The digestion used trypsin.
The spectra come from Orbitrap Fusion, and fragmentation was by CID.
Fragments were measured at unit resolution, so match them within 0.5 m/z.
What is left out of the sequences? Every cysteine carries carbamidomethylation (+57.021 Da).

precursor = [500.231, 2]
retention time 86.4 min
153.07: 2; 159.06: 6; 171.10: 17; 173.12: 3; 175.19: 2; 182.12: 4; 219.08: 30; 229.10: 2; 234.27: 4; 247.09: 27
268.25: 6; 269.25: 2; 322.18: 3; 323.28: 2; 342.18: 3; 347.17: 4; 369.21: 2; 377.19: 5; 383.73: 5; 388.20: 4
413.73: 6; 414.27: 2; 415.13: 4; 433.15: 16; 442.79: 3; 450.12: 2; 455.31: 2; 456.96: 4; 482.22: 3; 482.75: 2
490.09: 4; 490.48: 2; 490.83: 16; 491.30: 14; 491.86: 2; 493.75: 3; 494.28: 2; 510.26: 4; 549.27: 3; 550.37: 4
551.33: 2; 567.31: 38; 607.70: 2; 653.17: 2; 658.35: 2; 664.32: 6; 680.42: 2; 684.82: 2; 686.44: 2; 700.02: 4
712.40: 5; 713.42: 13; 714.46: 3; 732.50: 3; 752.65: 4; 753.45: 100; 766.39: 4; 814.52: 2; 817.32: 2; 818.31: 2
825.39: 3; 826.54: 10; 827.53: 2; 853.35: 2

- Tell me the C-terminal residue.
  Residue: lysine (K).

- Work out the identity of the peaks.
  y6 (753.45), y5 (567.31), a2 (219.08), b2 (247.09), b3 (433.15), prec-H2O++ (491.30), immonium W (159.06), y6++ (377.19), y4 (510.26), y2 (234.27), y5-NH3 (550.37), b4 (490.09), b3-H2O (415.13), y3 (347.17), b6 (766.39), y5-H2O (549.27), a7 (825.39), y7++ (442.79), b2-H2O (229.10), y5-NH3 isotope (551.33), b7 (853.35)

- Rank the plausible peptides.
  1. DMWGYISK 99%

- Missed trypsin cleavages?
  The peptide contains none.